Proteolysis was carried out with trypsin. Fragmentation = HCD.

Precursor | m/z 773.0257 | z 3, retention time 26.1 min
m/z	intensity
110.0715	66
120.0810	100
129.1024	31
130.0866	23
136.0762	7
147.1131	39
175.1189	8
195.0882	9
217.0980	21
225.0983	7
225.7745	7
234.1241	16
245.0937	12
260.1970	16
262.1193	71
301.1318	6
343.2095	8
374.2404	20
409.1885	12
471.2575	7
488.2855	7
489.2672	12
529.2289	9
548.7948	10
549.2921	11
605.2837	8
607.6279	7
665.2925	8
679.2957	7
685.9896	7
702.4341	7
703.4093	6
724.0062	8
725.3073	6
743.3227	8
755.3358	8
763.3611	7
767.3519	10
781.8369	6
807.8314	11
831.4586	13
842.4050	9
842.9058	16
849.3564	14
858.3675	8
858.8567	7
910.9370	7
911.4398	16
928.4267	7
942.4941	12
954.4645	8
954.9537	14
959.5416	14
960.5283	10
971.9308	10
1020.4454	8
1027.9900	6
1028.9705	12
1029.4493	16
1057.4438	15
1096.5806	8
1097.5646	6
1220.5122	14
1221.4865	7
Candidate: FNFSHGTHEYHQETLDNLK, probability 90%; else FNFSHGTHEYHQETLNNLK with an M+1 precursor, probability 5%
PTMs: none
Mass error: -0.3 ppm
Bond coverage: 15 of 18
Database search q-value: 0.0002
Peak labels, assuming the first: {"immonium F": 120.0810, "b2": 262.1193, "immonium H": 110.0715, "y1": 147.1131, "y1-H2O": 129.1024, "y1-NH3": 130.0866, "y3": 374.2404, "b17++": 1029.4493, "y2": 260.1970, "y14++": 842.9058, "y15++": 911.4398, "a2": 234.1241, "b9": 1057.4438, "y16++": 954.9537, "b10": 1220.5122, "b14-H2O++": 849.3564, "b2-NH3": 245.0937, "b3": 409.1885, "y4": 489.2672, "y8-H2O": 942.4941, "y9++": 549.2921, "b13++": 807.8314, "precursor-NH3+++": 767.3519, "b9++": 529.2289, "int(HG)": 195.0882, "b14++": 858.3675, "b17-H2O++": 1020.4454, "b12++": 743.3227, "y18+++": 724.0062, "y4-H2O": 471.2575, "int(SH)": 225.0983, "y17+++": 685.9896, "immonium Y": 136.0762, "b11++": 679.2957, "int(YH)": 301.1318, "y6": 703.4093, "y9": 1097.5646}